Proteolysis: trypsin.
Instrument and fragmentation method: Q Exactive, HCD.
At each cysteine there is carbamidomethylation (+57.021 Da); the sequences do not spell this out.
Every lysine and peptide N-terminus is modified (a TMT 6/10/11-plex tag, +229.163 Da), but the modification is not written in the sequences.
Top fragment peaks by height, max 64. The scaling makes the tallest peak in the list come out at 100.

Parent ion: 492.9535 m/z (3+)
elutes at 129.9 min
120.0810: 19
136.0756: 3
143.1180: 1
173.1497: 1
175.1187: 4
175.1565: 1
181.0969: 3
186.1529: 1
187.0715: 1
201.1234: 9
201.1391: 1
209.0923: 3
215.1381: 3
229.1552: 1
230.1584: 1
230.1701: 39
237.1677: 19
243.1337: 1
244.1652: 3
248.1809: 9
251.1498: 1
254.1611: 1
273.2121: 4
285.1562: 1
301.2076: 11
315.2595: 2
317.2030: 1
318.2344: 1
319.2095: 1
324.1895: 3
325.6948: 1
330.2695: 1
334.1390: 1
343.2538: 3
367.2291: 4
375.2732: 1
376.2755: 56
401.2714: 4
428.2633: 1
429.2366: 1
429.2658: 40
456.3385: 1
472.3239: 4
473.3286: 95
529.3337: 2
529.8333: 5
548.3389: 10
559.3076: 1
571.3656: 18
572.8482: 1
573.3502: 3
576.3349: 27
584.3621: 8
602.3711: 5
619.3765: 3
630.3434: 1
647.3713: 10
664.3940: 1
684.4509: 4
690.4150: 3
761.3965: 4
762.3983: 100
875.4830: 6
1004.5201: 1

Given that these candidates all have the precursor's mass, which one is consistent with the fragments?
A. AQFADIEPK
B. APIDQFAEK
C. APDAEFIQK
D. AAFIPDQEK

The answer is A.

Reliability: 0.99
Explained peaks: 120.0810 (immonium F), 187.0715 (int AD), 215.1381 (int IE-CO), 230.1701 (tag ion), 237.1677 (y2 2+), 243.1337 (int IE), 273.2121 (a1), 301.2076 (b1), 334.1390 (int FAD), 376.2755 (y1), 401.2714 (a2), 429.2658 (b2), 473.3286 (y2), 548.3389 (a3), 559.3076 (b3-NH3), 576.3349 (b3), 584.3621 (y3-H2O), 602.3711 (y3), 619.3765 (a4), 630.3434 (b4-NH3), 647.3713 (b4), 762.3983 (b5), 875.4830 (b6), 1004.5201 (b7)